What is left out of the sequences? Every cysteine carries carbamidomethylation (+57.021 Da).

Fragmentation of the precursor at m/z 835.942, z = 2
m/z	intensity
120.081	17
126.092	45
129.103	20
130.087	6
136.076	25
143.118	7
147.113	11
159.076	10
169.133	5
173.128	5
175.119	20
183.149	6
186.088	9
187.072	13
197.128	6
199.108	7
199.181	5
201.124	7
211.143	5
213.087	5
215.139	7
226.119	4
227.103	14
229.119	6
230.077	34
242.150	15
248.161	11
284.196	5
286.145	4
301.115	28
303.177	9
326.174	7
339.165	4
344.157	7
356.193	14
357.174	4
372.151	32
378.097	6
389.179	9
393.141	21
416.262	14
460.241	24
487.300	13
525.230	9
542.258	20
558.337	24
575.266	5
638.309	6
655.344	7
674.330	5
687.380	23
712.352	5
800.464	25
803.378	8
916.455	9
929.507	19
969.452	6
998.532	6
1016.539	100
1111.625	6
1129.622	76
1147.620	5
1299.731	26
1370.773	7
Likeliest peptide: DANAK[Acetyl]LSELEAALQR - 99%
Chemical formula: C70H119N21O26
Monoisotopic mass: 1669.8635 Da
Matched intensity: 65%
Protein: Keratin, type II cytoskeletal 8 (KRT8, P05787)
Neutral mass: 1669.869 Da
Order not shown by the fragments: D1-A2
Annotated peaks: 175.119 -> y1 +R, 303.177 -> y2 +Q, 416.262 -> y3 +L, 487.300 -> y4 +A, 558.337 -> y5 +A, 687.380 -> y6 +E, 800.464 -> y7 +L, 929.507 -> y8 +E, 1016.539 -> y9 +S, 1129.622 -> y10 +L, 1299.731 -> y11 +K[Acetyl], 1370.773 -> y12 +A, 187.072 -> b2 +DA, 301.115 -> b3 +N, 372.151 -> b4 +A, 542.258 -> b5 +K[Acetyl], 655.344 -> b6 +L, 998.532 -> y9-H2O, 525.230 -> b5-NH3, 638.309 -> b6-NH3, 159.076 -> a2, 344.157 -> a4, 173.128 -> int LS-CO, 186.088 -> int AN, 201.124 -> int LS, 242.150 -> int AK[Acetyl], 284.196 -> int K[Acetyl]L, 356.193 -> int NAK[Acetyl], 126.092 -> immonium K(ac)-NH3, 143.118 -> immonium K(ac)

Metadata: Origin (species): Homo sapiens. Experimental condition: material: cell line; strain: OVCAR5. Protease for the digest: trypsin. Fragmentation by HCD.